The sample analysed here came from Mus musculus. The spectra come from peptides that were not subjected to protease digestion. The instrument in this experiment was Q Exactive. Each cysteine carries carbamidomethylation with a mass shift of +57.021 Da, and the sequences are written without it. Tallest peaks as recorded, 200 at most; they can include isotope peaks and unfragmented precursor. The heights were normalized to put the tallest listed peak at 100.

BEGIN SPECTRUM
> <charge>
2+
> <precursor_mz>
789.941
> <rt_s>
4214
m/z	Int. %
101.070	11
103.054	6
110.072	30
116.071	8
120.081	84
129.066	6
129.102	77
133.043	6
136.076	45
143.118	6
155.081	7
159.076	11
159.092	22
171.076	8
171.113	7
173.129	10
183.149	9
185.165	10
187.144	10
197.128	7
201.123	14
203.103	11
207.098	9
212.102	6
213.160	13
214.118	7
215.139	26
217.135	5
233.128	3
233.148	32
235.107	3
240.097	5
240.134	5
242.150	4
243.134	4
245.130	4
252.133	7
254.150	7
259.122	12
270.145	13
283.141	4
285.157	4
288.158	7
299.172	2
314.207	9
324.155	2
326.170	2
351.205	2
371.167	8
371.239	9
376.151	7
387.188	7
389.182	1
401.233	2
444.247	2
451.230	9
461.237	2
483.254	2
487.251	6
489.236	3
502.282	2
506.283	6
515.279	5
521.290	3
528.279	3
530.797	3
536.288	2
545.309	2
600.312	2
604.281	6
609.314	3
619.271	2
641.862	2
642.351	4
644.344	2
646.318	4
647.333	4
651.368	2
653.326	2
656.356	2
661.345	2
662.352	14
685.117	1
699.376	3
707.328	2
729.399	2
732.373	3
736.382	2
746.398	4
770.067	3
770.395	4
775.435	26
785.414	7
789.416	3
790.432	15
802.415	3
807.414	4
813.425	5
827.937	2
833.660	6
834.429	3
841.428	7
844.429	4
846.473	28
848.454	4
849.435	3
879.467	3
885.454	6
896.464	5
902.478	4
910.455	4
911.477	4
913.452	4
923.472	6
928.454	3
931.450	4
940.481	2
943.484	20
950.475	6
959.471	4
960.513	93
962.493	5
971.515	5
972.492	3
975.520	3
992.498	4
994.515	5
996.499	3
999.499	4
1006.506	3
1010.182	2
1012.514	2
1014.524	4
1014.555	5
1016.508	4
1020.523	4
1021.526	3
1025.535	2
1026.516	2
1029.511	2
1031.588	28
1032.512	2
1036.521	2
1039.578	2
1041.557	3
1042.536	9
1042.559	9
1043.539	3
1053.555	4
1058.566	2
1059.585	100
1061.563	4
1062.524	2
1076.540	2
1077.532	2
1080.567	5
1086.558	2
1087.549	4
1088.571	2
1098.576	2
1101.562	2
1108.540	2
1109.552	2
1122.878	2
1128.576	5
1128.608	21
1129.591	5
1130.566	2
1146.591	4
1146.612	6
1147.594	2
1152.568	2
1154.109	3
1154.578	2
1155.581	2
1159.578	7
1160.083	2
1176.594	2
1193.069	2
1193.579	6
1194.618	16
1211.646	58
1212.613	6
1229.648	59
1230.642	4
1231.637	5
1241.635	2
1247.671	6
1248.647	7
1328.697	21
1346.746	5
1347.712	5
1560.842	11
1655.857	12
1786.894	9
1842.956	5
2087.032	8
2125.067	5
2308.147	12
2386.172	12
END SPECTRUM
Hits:
1) ASLDKFLANVSTVLT, probability 0.99
PTMs: none | Monoisotopic mass: 1577.8665 Da | Intensity explained: 43% | Bonds covered: 11 of 14 | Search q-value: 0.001 | Taxon: Bos taurus | Residues whose order the peaks leave open: A1-S2, L3-D4, L14-T15
Fragment assignments: imm(F) = 120.081, b2 = 159.076, int SL-CO = 173.129, int VL-CO = 185.165, int SL = 201.123, int VL = 213.160, int NV = 214.118, y2-H2O = 215.139, y2 = 233.148, b3-H2O = 254.150, int VST-H2O = 270.145, int ANV = 285.157, int VST = 288.158, int LAN = 299.172, y3-H2O = 314.207, b4 = 387.188, int SLDK = 444.247, y5-H2O = 502.282, b5 = 515.279, b10-H2O^2 = 521.290, b6-H2O = 644.344, b6 = 662.352, b7 = 775.435, b8 = 846.473, b9-NH3 = 943.484, b9 = 960.513, a10 = 1031.588, b10-NH3 = 1042.559, b10 = 1059.585, b11-H2O = 1128.608, b11-NH3 = 1129.591, b11 = 1146.612, b12-H2O = 1229.648, b12-H2O 13C = 1230.642, b12-H2O 13C2 = 1231.637, b12 = 1247.671, b13 = 1346.746